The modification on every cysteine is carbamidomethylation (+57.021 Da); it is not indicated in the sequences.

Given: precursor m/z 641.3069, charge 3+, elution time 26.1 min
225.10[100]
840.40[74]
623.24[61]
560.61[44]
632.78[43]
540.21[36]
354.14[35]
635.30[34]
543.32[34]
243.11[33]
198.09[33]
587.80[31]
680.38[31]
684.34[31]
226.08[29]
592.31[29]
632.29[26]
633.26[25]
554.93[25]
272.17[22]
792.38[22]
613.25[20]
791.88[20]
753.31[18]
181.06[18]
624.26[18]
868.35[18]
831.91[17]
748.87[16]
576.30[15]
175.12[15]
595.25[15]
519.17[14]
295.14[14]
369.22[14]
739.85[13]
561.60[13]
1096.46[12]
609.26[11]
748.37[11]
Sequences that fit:
- QNPSQSENTQQHGTLPR (confidence 0.99)
Elemental formula: C77H124N28O30; Calculated mass: 1920.9038 Da; Mass error: -2.6 ppm; Observed mass: 1920.899 Da
Peak assignments:
225.10[100] (b2-H2O)
840.40[74] (y15++)
623.24[61] (unassigned)
560.61[44] (y15+++)
632.78[43] (unassigned)
540.21[36] (unassigned)
354.14[35] (unassigned)
635.30[34] (precursor-H2O+++)
543.32[34] (y5)
243.11[33] (b2)
198.09[33] (unassigned)
587.80[31] (unassigned)
680.38[31] (y6)
684.34[31] (y12++)
226.08[29] (b2-NH3)
592.31[29] (unassigned)
632.29[26] (unassigned)
633.26[25] (unassigned)
554.93[25] (unassigned)
272.17[22] (y2)
792.38[22] (y14++ isotope)
613.25[20] (unassigned)
791.88[20] (y14++)
753.31[18] (b7-H2O)
181.06[18] (unassigned)
624.26[18] (b6-H2O)
868.35[18] (b8-NH3)
831.91[17] (y15-NH3++)
748.87[16] (y13++ isotope)
576.30[15] (y10++)
175.12[15] (y1)
595.25[15] (unassigned)
519.17[14] (unassigned)
295.14[14] (unassigned)
369.22[14] (unassigned)
739.85[13] (y13-NH3++)
561.60[13] (unassigned)
1096.46[12] (b10-H2O)
609.26[11] (unassigned)
748.37[11] (y13++)

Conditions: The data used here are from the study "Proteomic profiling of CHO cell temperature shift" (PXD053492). Organism of origin: Cricetulus griseus. Sample details: strain: CHO-K1 (monoclonal antibody producing); material: cells; medium: SFM-II; treatment: 37 °C (no shift). The proteins underwent trypsin digestion. Mass spectrometer Orbitrap Eclipse, fragmentation HCD.